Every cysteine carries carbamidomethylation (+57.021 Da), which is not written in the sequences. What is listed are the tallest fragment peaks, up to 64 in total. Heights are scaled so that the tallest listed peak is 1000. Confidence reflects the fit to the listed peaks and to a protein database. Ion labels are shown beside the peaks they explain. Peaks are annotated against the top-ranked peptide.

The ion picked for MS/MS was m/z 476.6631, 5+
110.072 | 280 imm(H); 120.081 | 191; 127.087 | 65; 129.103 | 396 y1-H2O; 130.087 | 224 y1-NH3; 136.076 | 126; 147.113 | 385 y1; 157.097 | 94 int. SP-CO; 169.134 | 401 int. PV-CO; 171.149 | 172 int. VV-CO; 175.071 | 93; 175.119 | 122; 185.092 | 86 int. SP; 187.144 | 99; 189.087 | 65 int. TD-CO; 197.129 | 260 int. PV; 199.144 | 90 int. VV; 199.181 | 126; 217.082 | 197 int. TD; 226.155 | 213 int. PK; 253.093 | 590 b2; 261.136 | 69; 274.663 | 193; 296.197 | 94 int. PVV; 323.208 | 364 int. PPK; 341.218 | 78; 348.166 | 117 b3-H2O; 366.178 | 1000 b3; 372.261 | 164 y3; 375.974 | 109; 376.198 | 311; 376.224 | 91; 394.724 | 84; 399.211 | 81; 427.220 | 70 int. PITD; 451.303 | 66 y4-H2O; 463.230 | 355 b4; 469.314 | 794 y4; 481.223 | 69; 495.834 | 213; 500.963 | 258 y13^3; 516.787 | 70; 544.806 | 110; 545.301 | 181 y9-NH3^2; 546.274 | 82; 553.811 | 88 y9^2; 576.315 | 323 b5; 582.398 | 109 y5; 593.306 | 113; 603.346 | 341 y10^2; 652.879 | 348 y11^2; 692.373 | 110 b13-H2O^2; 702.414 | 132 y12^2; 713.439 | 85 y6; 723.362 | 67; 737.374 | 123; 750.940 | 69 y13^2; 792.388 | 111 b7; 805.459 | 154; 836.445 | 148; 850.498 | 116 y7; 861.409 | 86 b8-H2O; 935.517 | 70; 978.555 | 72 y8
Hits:
#1 DHIPITDSPVVVQQHMLPPKK (0.99)
Modifications: none | Chemical formula: C107H175N29O30S | Bonds covered: 17 of 20 | Protein: Nuclear pore complex protein Nup155 (NUP155, O75694) | Position in protein: 479-499 | Order taken from the database: D1-H2, T6-D7, P19-K20

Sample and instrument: This one is from Homo sapiens. Sample details: material: bladder tissue; method: LC-MS/MS, Q Exactive HF. Cleavage enzyme: trypsin. Method used for fragmentation: HCD.